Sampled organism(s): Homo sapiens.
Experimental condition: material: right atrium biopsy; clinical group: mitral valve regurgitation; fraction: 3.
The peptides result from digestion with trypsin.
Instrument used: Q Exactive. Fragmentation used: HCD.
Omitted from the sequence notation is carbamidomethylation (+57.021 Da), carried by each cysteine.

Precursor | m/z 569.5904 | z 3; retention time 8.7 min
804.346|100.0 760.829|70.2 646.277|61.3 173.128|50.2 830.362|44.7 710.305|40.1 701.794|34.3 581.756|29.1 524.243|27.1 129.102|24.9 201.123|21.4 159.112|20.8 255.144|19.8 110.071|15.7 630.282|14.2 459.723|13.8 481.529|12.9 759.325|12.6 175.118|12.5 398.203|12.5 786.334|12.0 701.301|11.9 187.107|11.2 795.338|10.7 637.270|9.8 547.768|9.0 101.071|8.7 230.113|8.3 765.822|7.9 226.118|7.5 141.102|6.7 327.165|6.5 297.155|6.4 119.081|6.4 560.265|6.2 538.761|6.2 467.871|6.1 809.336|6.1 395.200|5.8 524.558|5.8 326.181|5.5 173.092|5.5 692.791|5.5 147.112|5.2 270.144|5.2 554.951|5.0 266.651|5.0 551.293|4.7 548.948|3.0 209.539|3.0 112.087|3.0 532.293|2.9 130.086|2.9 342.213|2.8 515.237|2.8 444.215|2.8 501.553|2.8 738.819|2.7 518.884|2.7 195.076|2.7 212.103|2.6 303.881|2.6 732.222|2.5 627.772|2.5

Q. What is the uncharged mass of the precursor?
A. Mass (neutral) 1705.749 Da, computed as (m/z − 1.00728) × 3.

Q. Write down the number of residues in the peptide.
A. 14 amino acid residues.

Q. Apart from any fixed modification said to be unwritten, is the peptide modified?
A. None to report.

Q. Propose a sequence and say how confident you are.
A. VSTQEDEEQENRSR, probability 0.99

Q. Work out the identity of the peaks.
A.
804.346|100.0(y13++) 760.829|70.2(y12++) 646.277|61.3(y10++) 173.128|50.2(n/a) 830.362|44.7(n/a) 710.305|40.1(y11++) 701.794|34.3(y11-NH3++) 581.756|29.1(y9++) 524.243|27.1(y8++) 129.102|24.9(n/a) 201.123|21.4(n/a) 159.112|20.8(a2) 255.144|19.8(n/a) 110.071|15.7(n/a) 630.282|14.2(n/a) 459.723|13.8(y7++) 481.529|12.9(n/a) 759.325|12.6(n/a) 175.118|12.5(y1) 398.203|12.5(b4-H2O) 786.334|12.0(n/a) 701.301|11.9(y11-H2O++) 187.107|11.2(b2) 795.338|10.7(y13-H2O++) 637.270|9.8(y10-H2O++) 547.768|9.0(n/a) 101.071|8.7(immonium Q) 230.113|8.3(int TQ) 765.822|7.9(n/a) 226.118|7.5(n/a) 141.102|6.7(n/a) 327.165|6.5(n/a) 297.155|6.4(n/a) 119.081|6.4(n/a) 560.265|6.2(n/a) 538.761|6.2(n/a) 467.871|6.1(n/a) 809.336|6.1(n/a) 395.200|5.8(y6++) 524.558|5.8(n/a) 326.181|5.5(n/a) 173.092|5.5(n/a) 692.791|5.5(n/a) 147.112|5.2(n/a) 270.144|5.2(b3-H2O) 554.951|5.0(n/a) 266.651|5.0(y4++) 551.293|4.7(n/a) 548.948|3.0(n/a) 209.539|3.0(n/a) 112.087|3.0(immonium R-NH3) 532.293|2.9(y4) 130.086|2.9(n/a) 342.213|2.8(n/a) 515.237|2.8(y8-H2O++) 444.215|2.8(n/a) 501.553|2.8(n/a) 738.819|2.7(n/a) 518.884|2.7(n/a) 195.076|2.7(n/a) 212.103|2.6(int TQ-H2O) 303.881|2.6(n/a) 732.222|2.5(n/a) 627.772|2.5(n/a)

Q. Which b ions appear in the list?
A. b2.